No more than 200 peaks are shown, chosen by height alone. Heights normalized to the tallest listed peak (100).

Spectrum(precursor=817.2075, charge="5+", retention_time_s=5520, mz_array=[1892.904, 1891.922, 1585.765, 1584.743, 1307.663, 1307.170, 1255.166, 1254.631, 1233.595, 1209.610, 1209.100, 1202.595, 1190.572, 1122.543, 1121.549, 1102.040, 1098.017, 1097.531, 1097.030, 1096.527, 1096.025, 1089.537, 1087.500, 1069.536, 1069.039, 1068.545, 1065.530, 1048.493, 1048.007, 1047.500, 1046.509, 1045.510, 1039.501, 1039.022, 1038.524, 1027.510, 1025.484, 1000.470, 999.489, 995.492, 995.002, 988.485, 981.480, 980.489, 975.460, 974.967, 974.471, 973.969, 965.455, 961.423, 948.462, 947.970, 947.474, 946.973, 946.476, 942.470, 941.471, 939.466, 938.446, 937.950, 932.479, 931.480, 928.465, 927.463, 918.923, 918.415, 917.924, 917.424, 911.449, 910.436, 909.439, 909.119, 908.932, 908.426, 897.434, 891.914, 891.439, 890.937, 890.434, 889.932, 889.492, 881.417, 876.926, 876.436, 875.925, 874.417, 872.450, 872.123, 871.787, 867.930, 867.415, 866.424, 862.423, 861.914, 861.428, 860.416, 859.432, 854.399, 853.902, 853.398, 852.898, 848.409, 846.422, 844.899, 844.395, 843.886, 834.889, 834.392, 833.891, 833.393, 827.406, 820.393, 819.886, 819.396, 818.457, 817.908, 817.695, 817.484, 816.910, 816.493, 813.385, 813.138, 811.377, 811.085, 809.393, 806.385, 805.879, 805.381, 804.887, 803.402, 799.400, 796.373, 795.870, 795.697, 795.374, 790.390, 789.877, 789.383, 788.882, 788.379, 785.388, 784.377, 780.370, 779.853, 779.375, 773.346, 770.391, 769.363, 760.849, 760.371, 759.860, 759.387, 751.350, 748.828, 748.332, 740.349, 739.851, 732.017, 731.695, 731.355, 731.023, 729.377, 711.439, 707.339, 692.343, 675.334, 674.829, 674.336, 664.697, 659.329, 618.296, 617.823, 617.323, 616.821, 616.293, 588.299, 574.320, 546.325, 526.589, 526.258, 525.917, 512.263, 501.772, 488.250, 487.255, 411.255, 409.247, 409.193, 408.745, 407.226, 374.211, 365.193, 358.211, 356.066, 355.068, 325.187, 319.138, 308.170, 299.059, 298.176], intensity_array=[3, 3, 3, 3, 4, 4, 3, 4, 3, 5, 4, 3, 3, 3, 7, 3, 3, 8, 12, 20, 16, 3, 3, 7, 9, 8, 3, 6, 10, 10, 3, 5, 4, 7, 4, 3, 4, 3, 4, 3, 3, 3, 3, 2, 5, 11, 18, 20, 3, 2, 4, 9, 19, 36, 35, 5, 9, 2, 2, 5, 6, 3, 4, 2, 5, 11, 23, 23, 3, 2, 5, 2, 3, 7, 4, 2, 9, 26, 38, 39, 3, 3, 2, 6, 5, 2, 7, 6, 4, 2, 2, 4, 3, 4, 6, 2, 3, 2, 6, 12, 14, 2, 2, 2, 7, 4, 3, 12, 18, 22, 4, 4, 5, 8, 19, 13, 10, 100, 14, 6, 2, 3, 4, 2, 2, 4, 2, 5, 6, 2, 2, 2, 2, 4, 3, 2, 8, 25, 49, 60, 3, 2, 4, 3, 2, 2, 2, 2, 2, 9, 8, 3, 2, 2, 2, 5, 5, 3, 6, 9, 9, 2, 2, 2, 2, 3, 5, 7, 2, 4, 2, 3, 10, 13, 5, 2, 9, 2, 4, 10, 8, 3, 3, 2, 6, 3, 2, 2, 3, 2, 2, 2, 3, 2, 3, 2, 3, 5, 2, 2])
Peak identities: b3 308.170, LPF internal 358.211, b4 365.193, y6^2 408.745, y6^2 M+1 409.247, PFLE internal 487.255, y8^2 501.772, b5 512.263, y13^3 525.917, PFLEE internal 616.293, y10^2 616.821, y10^2 M+1 617.323, y10^2 M+2 617.823, b6 659.329, y11^2 674.336, y18^3 731.023, y18^3 M+1 731.355, y18^3 M+2 731.695, y12^2 739.851, y12^2 M+1 740.349, b14-NH3^2 751.350, b14^2 759.860, b7 760.371, y13-H2O^2 779.375, y13-NH3^2 779.853, y13^2 788.379, y13^2 M+1 788.882, y13^2 M+2 789.383, b15^2 833.393, b15^2 M+1 833.891, b15^2 M+2 834.392, b15^2 M+3 834.889, y14-H2O^2 843.886, y14-NH3^2 844.395, y14-NH3^2 M+1 844.899, y14^2 852.898, y14^2 M+1 853.398, y14^2 M+2 853.902, y14^2 M+3 854.399, b16-NH3^2 881.417, b16^2 889.932, b16^2 M+1 890.434, b16^2 M+2 890.937, b16^2 M+3 891.439, y15-H2O^2 908.426, y15-H2O^2 M+1 908.932, y15-H2O^2 M+2 909.439, y15^2 917.424, y15^2 M+1 917.924, b17-NH3^2 937.950, b17-NH3^2 M+1 938.446, b17^2 946.476, b17^2 M+1 946.973, b17^2 M+2 947.474, b17^2 M+3 947.970, y16-NH3^2 965.455, y16^2 973.969, y16^2 M+1 974.471, y16^2 M+2 974.967, b18^2 995.002, y17^2 1047.500, y17^2 M+1 1048.007, b19^2 1068.545, b19^2 M+1 1069.039, b19^2 M+2 1069.536, y18-NH3^2 1087.500, y18^2 1096.025, y18^2 M+1 1096.527, y18^2 M+2 1097.030, y18^2 M+3 1097.531, y20^2 1209.100, y20^2 M+1 1209.610, b17 1891.922
Likeliest peptide: AVHGFFTSNNATRDFLLPFLEEPMDTEADLQFRPR
Confidence in the match: strong
Modifications: none
Chemical formula: C184H273N49O55S
Monoisotopic mass: 4080.9792 Da
Mass error: +5.4 ppm
Share of listed intensity explained: 59%
Bond coverage: 19 of 34
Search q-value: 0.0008
Protein: 26S proteasome non-ATPase regulatory subunit 3 (Psmd3, P14685)
Protein positions: 112-146
Organism: Mus musculus

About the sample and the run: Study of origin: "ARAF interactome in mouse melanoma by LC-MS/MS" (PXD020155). The sample analysed here came from Mus musculus. Enzymatic digestion was performed using trypsin. Fragmentation was carried out by HCD, with Q Exactive HF-X as the instrument.